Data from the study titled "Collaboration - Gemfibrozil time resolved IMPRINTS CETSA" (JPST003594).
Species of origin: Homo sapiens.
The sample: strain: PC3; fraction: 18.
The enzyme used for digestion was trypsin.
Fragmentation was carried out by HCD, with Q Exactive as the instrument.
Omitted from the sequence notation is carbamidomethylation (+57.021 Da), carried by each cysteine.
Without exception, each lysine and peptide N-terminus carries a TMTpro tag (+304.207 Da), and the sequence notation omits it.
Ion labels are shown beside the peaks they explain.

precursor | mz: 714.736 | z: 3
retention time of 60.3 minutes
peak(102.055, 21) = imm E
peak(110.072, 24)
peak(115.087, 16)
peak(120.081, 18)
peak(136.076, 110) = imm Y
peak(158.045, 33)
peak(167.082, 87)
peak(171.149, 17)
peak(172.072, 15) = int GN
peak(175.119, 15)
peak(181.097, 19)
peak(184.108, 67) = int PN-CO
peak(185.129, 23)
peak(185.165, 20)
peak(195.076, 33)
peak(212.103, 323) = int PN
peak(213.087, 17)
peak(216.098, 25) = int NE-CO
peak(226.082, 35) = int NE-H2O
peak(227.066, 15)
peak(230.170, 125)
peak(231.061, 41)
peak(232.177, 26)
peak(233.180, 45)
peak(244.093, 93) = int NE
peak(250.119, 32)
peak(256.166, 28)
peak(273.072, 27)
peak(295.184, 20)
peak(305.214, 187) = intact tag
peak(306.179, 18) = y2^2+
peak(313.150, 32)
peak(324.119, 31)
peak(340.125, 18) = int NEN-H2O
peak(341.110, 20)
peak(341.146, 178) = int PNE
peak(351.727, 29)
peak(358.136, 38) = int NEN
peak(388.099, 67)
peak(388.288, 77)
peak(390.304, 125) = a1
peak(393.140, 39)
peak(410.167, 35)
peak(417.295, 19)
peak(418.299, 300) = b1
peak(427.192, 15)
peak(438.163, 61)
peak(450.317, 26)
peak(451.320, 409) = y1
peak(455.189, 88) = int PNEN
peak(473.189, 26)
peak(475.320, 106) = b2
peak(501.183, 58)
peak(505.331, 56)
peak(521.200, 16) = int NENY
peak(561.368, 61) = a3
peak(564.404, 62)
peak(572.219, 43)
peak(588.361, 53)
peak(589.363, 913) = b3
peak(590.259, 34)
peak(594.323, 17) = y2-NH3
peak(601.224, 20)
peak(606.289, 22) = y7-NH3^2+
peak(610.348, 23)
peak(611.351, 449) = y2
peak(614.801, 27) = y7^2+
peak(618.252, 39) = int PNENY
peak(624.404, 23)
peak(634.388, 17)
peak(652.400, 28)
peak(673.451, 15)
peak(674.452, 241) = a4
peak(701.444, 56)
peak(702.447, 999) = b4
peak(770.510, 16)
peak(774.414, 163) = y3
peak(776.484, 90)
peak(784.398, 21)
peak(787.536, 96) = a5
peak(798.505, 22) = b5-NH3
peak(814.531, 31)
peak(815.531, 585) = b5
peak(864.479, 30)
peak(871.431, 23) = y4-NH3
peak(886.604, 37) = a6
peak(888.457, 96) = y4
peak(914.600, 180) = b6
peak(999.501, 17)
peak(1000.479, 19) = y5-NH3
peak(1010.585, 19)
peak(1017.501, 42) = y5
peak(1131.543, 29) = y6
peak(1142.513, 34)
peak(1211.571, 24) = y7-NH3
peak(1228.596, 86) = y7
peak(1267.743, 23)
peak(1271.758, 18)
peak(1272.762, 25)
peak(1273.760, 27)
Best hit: IGNLLVPNENYCK, 0.99
PTMs: only the fixed ones
Elemental formula: C83[13C]14H158N20[15N]4O27S
Monoisotopic mass: 2141.1800 Da
Intensity explained: 76%
Backbone bonds with an ion: 12 of 12
Protein's organism: Homo sapiens
Observed mass: 2141.186 Da
Stretches of unproven order: none